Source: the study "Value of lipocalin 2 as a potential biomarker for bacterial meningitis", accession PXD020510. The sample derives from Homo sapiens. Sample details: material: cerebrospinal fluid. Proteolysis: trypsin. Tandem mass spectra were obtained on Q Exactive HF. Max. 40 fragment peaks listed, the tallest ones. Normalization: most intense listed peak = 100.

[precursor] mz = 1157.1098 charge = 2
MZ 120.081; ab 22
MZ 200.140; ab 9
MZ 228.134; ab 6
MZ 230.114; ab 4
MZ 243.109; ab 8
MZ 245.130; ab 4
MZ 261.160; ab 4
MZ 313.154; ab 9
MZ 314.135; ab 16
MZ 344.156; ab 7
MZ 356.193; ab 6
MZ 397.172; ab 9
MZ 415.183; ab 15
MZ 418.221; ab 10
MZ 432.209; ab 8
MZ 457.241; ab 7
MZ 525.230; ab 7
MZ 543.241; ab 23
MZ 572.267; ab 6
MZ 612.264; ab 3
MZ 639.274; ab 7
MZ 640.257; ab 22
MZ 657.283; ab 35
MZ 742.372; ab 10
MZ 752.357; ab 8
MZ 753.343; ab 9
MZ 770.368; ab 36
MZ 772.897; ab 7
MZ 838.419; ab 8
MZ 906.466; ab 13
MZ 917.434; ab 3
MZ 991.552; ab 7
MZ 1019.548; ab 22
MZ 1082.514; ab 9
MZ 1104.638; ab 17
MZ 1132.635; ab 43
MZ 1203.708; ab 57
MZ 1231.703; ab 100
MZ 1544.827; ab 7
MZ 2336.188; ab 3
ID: FNRPFLMIIVPTDTQNIFF, 90%
Formula: C111H165N25O27S | Theoretical neutral mass: 2312.2027 Da | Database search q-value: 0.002 | Protein match: Alpha-1-antichymotrypsin (SERPINA3, P01011) | Measured neutral mass: 2312.205 Da | Termini: one end was not made by the enzyme
Ions assigned:
MZ 120.081; ab 22; ann imm(F)
MZ 200.140; ab 9; ann internal NI-CO
MZ 228.134; ab 6; ann internal NI
MZ 230.114; ab 4; ann internal TQ
MZ 243.109; ab 8; ann internal QN
MZ 245.130; ab 4; ann internal PF
MZ 261.160; ab 4; ann internal FL
MZ 313.154; ab 9; ann y(2)
MZ 314.135; ab 16; ann internal PTD
MZ 344.156; ab 7; ann internal TQN
MZ 356.193; ab 6; ann internal QNI
MZ 397.172; ab 9; ann none
MZ 415.183; ab 15; ann internal PTDT
MZ 418.221; ab 10; ann b(3)
MZ 432.209; ab 8; ann none
MZ 457.241; ab 7; ann internal TQNI
MZ 525.230; ab 7; ann none
MZ 543.241; ab 23; ann internal PTDTQ
MZ 572.267; ab 6; ann none
MZ 612.264; ab 3; ann none
MZ 639.274; ab 7; ann none
MZ 640.257; ab 22; ann none
MZ 657.283; ab 35; ann internal PTDTQN
MZ 742.372; ab 10; ann none
MZ 752.357; ab 8; ann y(6)-NH3
MZ 753.343; ab 9; ann none
MZ 770.368; ab 36; ann none
MZ 772.897; ab 7; ann none
MZ 838.419; ab 8; ann none
MZ 906.466; ab 13; ann b(7)
MZ 917.434; ab 3; ann none
MZ 991.552; ab 7; ann a(8)
MZ 1019.548; ab 22; ann b(8)
MZ 1082.514; ab 9; ann y(9)
MZ 1104.638; ab 17; ann a(9)
MZ 1132.635; ab 43; ann b(9)
MZ 1203.708; ab 57; ann a(10)
MZ 1231.703; ab 100; ann b(10)
MZ 1544.827; ab 7; ann b(13)
MZ 2336.188; ab 3; ann none